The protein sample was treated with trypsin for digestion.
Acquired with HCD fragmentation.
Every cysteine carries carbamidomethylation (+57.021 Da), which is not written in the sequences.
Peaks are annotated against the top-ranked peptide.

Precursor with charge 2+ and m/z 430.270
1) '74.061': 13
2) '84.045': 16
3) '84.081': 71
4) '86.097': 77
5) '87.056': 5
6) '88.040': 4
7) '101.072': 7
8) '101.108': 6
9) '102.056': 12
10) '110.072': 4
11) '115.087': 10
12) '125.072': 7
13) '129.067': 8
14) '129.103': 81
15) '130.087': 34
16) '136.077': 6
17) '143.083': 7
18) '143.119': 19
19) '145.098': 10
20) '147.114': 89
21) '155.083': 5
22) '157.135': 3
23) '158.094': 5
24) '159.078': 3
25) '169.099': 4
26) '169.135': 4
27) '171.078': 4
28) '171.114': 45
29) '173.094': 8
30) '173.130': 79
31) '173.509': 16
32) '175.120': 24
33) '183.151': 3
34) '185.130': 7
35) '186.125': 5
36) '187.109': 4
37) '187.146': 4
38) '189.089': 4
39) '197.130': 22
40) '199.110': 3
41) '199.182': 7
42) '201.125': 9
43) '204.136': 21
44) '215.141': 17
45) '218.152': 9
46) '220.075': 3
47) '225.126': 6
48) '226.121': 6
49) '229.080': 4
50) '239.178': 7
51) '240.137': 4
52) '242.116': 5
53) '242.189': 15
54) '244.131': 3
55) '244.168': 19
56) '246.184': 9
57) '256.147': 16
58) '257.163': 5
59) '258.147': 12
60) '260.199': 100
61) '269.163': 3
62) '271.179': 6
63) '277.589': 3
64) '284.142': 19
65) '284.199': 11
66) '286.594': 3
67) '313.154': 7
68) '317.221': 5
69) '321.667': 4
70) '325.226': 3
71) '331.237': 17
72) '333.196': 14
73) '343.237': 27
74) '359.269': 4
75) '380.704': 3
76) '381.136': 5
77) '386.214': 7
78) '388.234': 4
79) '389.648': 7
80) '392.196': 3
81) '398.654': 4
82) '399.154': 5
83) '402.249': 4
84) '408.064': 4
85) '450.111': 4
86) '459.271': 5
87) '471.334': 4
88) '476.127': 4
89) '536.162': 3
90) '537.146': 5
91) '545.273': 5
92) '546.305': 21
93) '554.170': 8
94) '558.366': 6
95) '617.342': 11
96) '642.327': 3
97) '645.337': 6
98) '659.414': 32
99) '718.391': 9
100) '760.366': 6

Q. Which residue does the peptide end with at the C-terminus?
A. Lysine, symbol K.

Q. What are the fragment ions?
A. 147.114: y1, 246.184: y2, 343.237: y3, 471.334: y4, 558.366: y5, 659.414: y6, 201.125: b2, 129.103: y1-H2O, 130.087: y1-NH3, 325.226: y3-H2O, 173.130: a2, 74.061: T immonium, 84.081: K-NH3 immonium, 86.097: L/I immonium, 101.108: K immonium

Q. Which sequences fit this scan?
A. SITSKPVK - 99%

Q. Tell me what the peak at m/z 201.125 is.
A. m/z 201.125, ion b2, the first 2 residues (SI), charge 1+.

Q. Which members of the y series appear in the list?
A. y1, y2, y3, y4, y5 and y6.